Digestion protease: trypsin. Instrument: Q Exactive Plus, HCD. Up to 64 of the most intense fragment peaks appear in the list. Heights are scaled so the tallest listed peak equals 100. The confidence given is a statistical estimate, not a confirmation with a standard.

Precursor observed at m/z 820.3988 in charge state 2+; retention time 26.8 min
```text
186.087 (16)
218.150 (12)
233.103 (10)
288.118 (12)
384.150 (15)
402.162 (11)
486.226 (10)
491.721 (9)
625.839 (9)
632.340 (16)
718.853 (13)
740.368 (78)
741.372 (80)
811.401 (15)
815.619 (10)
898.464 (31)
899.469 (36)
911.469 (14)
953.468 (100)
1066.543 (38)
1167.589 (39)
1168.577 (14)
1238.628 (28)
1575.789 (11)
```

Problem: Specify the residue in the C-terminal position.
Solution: K, that is, lysine.

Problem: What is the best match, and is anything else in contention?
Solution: ANSEATLGTYK(gg)GDAK
Certainty: 0.98

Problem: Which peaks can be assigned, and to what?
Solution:
mz,ion
953.47,y8
1167.59,y10
1066.54,y9
1238.63,y11
632.34,y5
186.09,b2
384.15,b4-18
811.40,precursor-18(2+)
718.85,y13-18(2+)
218.15,y2
288.12,internal-SEA
402.16,b4

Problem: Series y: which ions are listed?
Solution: y2, y5, y8, y9, y10 and y11.